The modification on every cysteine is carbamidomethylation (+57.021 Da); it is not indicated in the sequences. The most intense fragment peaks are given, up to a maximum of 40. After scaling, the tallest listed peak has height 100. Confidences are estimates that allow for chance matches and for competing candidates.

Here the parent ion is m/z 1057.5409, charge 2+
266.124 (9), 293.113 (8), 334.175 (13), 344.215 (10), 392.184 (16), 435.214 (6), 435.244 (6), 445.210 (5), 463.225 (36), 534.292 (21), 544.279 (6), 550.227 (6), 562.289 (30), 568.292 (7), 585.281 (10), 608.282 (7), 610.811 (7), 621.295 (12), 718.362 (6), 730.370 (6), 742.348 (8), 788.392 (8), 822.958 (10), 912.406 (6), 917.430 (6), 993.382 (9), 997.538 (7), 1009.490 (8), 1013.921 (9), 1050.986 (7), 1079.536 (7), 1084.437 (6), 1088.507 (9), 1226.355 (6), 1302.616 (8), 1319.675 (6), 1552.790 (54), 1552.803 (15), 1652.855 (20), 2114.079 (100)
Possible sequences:
1) GIYEVPEELSGQTNIHLSK [90%]
Mods: none
Formula: C93H148N24O32
Calculated monoisotopic mass: 2113.0691 Da
Precursor mass error: -0.9 ppm
Backbone bonds with an ion: 7 of 18
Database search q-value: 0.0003
Species: Homo sapiens
Peak annotations: [(997.538, "y9"), (1552.803, "y14"), (334.175, "b3"), (463.225, "b4"), (562.289, "b5"), (788.392, "b7"), (917.430, "b8"), (1302.616, "b12"), (445.210, "b4-H2O"), (544.279, "b5-H2O"), (534.292, "a5"), (2114.079, "precursor"), (392.184, "int(YEV)")]

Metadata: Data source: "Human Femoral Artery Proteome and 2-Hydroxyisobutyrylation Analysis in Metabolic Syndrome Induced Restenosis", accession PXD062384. Organism of origin: Homo sapiens. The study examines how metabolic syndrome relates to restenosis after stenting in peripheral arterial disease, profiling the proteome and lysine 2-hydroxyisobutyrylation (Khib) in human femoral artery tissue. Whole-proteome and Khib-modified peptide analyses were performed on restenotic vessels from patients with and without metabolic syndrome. The digest was prepared with trypsin. Recorded on timsTOF Pro. Note that fragments of known charge are reported as if singly charged.